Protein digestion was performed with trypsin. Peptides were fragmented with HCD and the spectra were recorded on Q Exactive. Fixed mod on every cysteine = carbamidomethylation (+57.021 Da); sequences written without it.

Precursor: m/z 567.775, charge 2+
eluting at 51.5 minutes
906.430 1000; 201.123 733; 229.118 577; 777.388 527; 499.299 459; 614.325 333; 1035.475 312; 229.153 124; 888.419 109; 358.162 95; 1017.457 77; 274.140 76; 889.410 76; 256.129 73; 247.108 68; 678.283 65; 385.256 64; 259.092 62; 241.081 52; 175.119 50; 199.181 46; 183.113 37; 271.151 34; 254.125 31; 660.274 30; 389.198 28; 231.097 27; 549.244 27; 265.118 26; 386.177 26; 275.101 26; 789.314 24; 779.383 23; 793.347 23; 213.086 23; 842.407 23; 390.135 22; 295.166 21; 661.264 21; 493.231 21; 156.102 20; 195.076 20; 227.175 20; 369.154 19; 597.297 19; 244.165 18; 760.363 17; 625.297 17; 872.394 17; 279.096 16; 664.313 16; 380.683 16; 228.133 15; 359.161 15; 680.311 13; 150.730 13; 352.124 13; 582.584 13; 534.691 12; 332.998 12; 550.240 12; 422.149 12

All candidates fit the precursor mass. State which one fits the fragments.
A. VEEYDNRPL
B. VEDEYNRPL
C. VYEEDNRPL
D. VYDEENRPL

Pick A, VEEYDNRPL. Matched ions (b and y): 10 for A, 6 for B, 6 for C and 5 for D.

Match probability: 0.99
Peak annotations:
m/z 201.12: a_2
m/z 229.12: b_2
m/z 229.15: y_2
m/z 231.10: internal EE-CO
m/z 241.08: internal EE-H2O
m/z 259.09: internal EE
m/z 271.15: internal NR
m/z 279.10: internal YD
m/z 358.16: b_3
m/z 380.68: y_6-NH3^2+
m/z 385.26: y_3
m/z 386.18: internal DNR
m/z 389.20: y_6^2+
m/z 499.30: y_4
m/z 549.24: internal YDNR
m/z 597.30: y_5-NH3
m/z 614.33: y_5
m/z 760.36: y_6-NH3
m/z 777.39: y_6
m/z 888.42: y_7-H2O
m/z 889.41: y_7-NH3
m/z 906.43: y_7
m/z 1017.46: y_8-H2O
m/z 1035.48: y_8